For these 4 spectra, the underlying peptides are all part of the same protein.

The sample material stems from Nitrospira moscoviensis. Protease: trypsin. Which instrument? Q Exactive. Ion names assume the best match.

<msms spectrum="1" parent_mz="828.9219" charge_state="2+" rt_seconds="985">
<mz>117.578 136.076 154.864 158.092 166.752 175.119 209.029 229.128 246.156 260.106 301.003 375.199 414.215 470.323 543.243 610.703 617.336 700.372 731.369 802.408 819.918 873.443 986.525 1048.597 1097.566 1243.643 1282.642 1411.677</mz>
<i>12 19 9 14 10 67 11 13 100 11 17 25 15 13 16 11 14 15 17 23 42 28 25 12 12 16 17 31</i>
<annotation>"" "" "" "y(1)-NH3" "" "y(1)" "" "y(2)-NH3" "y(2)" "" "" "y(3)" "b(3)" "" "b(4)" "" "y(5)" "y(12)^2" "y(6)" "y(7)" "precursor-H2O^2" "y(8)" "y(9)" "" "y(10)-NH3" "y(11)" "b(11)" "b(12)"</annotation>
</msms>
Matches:
1. QEREQLAANLEEAR - 0.99

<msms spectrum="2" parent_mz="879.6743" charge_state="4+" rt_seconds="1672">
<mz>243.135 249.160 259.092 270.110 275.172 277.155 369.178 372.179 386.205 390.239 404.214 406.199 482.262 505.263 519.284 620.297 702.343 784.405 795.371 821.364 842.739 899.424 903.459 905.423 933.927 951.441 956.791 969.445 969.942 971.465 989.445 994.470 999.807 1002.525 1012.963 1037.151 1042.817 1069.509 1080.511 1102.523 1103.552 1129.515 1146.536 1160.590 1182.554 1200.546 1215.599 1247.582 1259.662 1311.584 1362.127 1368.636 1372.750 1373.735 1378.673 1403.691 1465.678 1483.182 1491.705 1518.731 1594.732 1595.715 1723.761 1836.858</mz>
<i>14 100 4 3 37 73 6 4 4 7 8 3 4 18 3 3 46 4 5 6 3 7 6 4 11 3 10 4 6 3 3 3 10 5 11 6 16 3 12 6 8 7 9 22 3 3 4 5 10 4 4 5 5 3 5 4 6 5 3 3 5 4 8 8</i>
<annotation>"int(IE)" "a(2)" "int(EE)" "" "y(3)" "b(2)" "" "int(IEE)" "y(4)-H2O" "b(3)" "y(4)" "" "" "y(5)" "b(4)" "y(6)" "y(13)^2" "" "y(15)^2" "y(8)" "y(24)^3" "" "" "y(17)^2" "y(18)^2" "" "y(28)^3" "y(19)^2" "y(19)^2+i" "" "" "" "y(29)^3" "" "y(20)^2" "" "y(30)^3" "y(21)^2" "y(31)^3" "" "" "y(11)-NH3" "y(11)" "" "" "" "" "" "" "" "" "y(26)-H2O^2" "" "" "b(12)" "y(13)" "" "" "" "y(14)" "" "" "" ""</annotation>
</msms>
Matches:
1. YLIEEGGIDRTMISAGGYADTRPVESNDTEAGK - 0.99
Likely co-fragmented peptide: EGTVLVGTVEEGAAGTLR, charge 2, m/z 879.97; its peaks: 903.459 y(9), 1002.525 y(10), 1160.590 y(12), 1259.662 y(13), 1372.750 y(14)

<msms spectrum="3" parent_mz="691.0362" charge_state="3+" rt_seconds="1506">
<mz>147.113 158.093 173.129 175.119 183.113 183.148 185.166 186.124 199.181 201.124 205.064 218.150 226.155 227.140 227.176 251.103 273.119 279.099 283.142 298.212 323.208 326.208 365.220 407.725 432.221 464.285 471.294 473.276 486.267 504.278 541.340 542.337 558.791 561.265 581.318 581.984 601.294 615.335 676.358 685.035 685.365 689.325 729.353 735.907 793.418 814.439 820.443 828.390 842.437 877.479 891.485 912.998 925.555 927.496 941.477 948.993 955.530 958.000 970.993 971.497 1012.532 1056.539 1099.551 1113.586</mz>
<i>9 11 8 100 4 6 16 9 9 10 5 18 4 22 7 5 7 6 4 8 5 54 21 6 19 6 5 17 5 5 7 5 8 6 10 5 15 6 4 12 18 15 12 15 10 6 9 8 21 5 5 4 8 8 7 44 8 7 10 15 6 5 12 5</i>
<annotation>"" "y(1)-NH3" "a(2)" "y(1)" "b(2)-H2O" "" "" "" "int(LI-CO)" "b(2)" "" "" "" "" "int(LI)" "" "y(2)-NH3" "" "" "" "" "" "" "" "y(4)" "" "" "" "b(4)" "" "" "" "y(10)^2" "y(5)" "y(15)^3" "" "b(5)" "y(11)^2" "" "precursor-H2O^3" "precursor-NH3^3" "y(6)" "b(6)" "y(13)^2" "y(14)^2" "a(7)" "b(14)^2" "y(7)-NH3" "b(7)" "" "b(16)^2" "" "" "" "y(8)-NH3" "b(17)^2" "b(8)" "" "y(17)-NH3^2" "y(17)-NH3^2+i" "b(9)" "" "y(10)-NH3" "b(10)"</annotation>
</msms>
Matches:
1. LSERDQLIGTLRQEAADR - 0.99

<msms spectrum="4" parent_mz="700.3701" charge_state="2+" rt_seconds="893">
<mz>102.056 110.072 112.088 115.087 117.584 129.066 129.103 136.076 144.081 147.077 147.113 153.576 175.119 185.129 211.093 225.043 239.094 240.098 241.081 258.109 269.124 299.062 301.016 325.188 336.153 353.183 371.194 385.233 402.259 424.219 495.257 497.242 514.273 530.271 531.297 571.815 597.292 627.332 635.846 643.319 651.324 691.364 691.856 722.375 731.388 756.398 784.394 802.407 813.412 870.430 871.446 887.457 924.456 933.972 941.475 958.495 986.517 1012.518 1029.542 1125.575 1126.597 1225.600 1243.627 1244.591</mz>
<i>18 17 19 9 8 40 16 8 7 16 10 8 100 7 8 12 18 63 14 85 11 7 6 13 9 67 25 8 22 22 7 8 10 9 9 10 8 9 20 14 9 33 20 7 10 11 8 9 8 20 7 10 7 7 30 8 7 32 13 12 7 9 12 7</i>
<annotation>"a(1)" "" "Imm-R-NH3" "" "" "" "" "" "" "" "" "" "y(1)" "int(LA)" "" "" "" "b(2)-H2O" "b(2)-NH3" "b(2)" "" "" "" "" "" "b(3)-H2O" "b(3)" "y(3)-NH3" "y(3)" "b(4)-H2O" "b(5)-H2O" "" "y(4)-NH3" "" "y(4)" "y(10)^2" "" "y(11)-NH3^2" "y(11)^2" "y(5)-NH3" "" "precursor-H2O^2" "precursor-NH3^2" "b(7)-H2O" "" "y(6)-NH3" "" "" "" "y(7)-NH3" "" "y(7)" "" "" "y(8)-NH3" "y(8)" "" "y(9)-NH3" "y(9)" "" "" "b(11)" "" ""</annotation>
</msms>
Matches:
1. EQLAANLEEARR - 0.99

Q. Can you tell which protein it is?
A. OmpA-like domain-containing protein (NITMOv2_2507, A0A0K2GD97).

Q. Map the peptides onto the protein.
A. LSERDQLIGTLRQEAADR (239-256), QEREQLAANLEEAR (313-326), EQLAANLEEARR (316-327), YLIEEGGIDRTMISAGGYADTRPVESNDTEAGK (458-490).

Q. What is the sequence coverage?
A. Of 513 residues, they cover 66 (13%).